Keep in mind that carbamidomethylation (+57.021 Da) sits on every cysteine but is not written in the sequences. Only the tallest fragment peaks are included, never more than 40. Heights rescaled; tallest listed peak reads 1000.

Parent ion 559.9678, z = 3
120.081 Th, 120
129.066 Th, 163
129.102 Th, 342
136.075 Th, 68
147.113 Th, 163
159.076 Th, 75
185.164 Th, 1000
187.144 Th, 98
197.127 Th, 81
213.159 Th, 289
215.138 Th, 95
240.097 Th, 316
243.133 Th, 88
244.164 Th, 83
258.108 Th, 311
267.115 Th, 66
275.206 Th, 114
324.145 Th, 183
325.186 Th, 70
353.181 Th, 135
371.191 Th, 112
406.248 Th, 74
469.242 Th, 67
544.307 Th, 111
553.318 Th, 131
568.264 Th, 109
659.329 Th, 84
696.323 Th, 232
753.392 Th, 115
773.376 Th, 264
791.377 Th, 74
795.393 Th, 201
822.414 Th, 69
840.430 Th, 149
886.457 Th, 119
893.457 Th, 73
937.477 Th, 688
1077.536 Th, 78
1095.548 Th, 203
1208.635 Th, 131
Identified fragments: immonium F (120.081), y1-18 (129.102), y1 (147.113), internal GT (159.076), a2 (185.164), b2 (213.159), internal IE-28 (215.138), internal EQ-18 (240.097), internal IE (243.133), internal EQ (258.108), y2 (275.206), internal IEQ-18 (353.181), internal IEQ (371.191), y3 (406.248), y8^2 (469.242), y4 (553.318), y6 (753.392), y7-18 (822.414), y7 (840.430), y8 (937.477), y10-18 (1077.536), y10 (1095.548), y11 (1208.635)
First choice: VIEQLGTPSAEFMKK (confidence 0.99)
Precursor error: +0.5 ppm | Matched intensity: 70% | Bonds covered: 10 of 14 | Source protein: Mitogen-activated protein kinase 9 (MAPK9, P45984) | Residues: 237-251 | Species: Homo sapiens | Precursor neutral mass: 1676.882 Da

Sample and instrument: The analysed material came from Homo sapiens. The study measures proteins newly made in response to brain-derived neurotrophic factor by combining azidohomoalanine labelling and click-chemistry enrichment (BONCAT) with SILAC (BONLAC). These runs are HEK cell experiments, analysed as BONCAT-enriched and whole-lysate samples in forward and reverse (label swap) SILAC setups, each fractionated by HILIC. HEK cells SILAC-labelled and pulsed with azidohomoalanine; newly synthesized proteins enriched by click chemistry (BONCAT) or whole lysate used; tryptic peptides fractionated by HILIC; LC-MS/MS on Q Exactive. Recorded for this sample: material: cultured cells; fraction: HILIC fraction 11. The proteins underwent trypsin digestion. Fragmentation type: HCD.